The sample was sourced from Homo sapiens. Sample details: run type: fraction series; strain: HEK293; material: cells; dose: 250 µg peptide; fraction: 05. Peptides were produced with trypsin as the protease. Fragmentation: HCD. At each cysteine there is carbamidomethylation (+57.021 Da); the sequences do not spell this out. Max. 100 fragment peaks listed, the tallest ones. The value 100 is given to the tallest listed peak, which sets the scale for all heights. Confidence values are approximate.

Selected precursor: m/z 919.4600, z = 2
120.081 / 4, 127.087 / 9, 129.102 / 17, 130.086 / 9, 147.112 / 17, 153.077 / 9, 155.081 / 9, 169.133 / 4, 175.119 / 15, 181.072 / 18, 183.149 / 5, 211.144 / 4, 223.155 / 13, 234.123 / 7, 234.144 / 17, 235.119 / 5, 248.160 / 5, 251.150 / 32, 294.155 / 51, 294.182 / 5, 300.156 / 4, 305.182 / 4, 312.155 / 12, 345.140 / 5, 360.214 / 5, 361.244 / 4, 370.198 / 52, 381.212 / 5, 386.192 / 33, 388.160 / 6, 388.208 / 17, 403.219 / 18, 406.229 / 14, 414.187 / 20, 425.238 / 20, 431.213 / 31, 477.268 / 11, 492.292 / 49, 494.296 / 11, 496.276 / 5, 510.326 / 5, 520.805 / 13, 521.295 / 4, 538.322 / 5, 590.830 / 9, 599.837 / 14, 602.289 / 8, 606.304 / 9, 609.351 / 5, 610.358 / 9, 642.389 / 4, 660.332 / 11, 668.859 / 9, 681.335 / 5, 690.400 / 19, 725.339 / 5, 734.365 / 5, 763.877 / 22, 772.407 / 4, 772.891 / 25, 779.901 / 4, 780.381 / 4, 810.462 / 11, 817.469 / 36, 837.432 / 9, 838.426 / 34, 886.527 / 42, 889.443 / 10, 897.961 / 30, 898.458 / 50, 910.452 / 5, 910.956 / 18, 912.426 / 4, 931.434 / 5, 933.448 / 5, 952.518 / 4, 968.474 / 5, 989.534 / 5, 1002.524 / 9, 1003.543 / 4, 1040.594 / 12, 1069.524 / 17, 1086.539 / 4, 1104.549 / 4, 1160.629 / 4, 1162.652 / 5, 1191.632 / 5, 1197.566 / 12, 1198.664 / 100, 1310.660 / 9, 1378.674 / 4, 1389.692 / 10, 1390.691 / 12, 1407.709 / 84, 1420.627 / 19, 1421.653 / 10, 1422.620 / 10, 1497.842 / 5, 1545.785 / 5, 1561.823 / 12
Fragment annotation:
147.11 y1 +K
234.14 y2 +S
305.18 y3 +A
406.23 y4 +T
477.27 y5 +A
606.30 y6 +E
734.37 y7 +Q
968.47 y9 +SF
1069.52 y10 +T
1197.57 y11 +Q
1310.66 y12 +I
1407.71 y13 +P
772.89 y14²⁺ +H
181.07 b1 +(+43.01)-H
294.16 b2 +L
431.21 b3 +H
1104.55 b9
681.34 b11²⁺ +QE
129.10 y1-H2O
130.09 y1-NH3
1389.69 y13-H2O
1390.69 y13-NH3
763.88 y14-H2O²⁺
1086.54 b9-H2O
153.08 a1
403.22 a3
910.45 prec-H2O²⁺
910.96 prec-NH3²⁺
120.08 F immonium
Ranked matches:
1) (+43.01)-HLHPIQTSFQEATASK [99%]
PTMs: carbamylation on the N-terminus
Mass error: -3.5 ppm
Intensity explained: 33%
Backbone bonds with an ion: 14 of 15
Source protein: Nuclear pore membrane glycoprotein 210 (NUP210, Q8TEM1)
Residues: 1561-1576
Neutral mass: 1836.905 Da
Order not shown by the fragments: S8-F9